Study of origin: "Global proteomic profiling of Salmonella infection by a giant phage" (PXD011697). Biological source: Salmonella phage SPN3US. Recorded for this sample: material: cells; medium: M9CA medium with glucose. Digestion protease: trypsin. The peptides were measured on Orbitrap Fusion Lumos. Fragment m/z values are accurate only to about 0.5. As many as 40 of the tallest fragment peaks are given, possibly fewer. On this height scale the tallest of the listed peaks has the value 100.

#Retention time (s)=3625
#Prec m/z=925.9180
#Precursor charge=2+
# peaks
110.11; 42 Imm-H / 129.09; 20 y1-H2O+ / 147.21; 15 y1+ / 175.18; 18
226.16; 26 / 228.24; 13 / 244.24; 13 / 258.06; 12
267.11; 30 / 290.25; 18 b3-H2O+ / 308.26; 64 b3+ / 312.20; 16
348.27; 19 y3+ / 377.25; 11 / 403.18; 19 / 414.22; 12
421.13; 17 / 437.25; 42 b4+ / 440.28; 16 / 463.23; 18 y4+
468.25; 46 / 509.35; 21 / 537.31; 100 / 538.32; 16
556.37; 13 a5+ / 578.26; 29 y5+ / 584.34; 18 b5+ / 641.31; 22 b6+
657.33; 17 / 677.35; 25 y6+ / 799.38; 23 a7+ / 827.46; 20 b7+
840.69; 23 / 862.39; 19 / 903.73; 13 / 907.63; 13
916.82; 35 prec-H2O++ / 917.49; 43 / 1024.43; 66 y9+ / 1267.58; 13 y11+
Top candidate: AVHEFGWPSYVDDNSK (0.99)
PTMs: none
Precursor error: -3.1 ppm
Intensity explained: 49%
Bond coverage: 10 of 15
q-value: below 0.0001
Measured neutral mass: 1849.821 Da